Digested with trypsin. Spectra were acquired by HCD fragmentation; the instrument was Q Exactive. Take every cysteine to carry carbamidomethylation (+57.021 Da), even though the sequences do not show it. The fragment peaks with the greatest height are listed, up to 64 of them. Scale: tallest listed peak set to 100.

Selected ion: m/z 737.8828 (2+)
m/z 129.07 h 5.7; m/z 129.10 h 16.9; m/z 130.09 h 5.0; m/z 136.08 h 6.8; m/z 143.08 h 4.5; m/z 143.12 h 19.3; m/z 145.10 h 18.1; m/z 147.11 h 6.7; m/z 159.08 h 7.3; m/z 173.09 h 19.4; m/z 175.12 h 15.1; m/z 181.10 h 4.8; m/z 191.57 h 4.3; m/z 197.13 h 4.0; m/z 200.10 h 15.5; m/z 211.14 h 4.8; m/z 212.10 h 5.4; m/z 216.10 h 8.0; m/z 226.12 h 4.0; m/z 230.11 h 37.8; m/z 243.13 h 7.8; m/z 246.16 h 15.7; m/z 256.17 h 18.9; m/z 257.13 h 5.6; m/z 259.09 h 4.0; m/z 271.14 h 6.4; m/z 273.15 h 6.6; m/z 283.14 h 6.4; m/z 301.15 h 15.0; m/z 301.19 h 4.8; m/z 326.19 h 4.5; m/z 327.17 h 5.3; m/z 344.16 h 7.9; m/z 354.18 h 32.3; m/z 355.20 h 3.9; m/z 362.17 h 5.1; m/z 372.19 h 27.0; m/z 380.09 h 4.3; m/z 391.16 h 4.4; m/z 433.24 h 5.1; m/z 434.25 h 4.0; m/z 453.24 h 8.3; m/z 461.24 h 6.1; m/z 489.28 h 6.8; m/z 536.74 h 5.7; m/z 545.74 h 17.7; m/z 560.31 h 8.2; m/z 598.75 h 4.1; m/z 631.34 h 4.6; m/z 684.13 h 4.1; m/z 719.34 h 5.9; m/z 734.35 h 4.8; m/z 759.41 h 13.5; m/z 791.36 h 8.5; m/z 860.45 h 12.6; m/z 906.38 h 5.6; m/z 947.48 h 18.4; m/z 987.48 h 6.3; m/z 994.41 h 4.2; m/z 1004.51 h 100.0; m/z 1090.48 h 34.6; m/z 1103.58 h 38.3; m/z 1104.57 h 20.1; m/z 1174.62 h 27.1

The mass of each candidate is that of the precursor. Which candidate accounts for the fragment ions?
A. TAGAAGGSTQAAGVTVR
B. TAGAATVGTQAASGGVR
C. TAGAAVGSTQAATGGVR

Answer: C

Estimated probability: 99%
Peaks accounted for: y11 = 1004.51; y12 = 1103.58; b3 = 230.11; b5-H2O = 354.18; y13 = 1174.62; b5 = 372.19; b2 = 173.09; y10 = 947.48; a2 = 145.10; internal QA = 200.10; y1 = 175.12; b4 = 301.15; y8 = 759.41; y9 = 860.45; b6-H2O = 453.24; y6 = 560.31; internal TGG = 216.10; internal TG = 159.08; y5 = 489.28; a4 = 273.15; internal QAA = 271.14; b4-H2O = 283.14; y11-NH3 = 987.48; internal AG = 129.07; b3-H2O = 212.10; y7 = 631.34; internal AA = 143.08